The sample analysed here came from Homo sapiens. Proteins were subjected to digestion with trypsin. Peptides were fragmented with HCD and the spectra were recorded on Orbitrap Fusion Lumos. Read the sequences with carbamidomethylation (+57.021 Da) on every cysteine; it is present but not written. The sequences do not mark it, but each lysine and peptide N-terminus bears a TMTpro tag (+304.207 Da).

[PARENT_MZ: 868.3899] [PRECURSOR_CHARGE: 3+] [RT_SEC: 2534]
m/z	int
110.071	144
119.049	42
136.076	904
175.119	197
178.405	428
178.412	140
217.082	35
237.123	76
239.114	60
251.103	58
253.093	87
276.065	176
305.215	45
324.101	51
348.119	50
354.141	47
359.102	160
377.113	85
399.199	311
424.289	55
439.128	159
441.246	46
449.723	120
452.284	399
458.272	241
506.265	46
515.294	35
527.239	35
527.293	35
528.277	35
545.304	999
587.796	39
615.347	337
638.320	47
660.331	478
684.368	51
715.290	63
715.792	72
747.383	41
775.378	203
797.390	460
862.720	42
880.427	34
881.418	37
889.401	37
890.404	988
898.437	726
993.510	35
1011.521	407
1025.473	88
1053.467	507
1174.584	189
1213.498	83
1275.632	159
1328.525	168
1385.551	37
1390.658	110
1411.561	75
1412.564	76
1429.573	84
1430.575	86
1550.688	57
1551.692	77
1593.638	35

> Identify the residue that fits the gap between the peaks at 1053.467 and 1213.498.
Subtraction gives 160.031, which matches the residue mass of cysteine (C) with carbamidomethylation (160.031).

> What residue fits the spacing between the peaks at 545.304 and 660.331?
The gap equals 115.027 and corresponds to aspartate (D), which has a residue mass of 115.027.

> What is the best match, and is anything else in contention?
FYCDYCDTYLTHDSPSVR (confidence 0.99)

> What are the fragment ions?
110.071 immonium H | 136.076 immonium Y | 175.119 y1 | 217.082 int DT | 239.114 int TH | 253.093 int HD | 276.065 int CD | 305.215 intact tag | 324.101 int YC | 354.141 int THD | 359.102 int CDT-H2O | 377.113 int CDT | 399.199 y7(2+) | 424.289 a1 | 439.128 int YCD | 441.246 y4-NH3 | 449.723 y8(2+) | 452.284 b1 | 458.272 y4 | 506.265 y9(2+) | 527.293 y5-H2O | 528.277 y5-NH3 | 545.304 y5 | 587.796 y10(2+) | 615.347 b2 | 638.320 y11(2+) | 660.331 y6 | 747.383 a3 | 775.378 b3 | 797.390 y7 | 862.720 precursor-NH3(3+) | 880.427 y8-H2O | 881.418 y8-NH3 | 890.404 b4 | 898.437 y8 | 993.510 y9-H2O | 1011.521 y9 | 1025.473 a5 | 1053.467 b5 | 1174.584 y10 | 1213.498 b6 | 1275.632 y11 | 1328.525 b7 | 1390.658 y12 | 1411.561 b8-H2O | 1412.564 b8-H2O isotope | 1429.573 b8 | 1430.575 b8 isotope | 1550.688 y13 | 1551.692 y13 isotope

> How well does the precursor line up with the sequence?
Error +1.9 ppm vs. calculated m/z 868.3882.

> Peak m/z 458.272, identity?
The ion observed at m/z 458.272 is y4. It represents the last 4 residues (PSVR), charge 1+.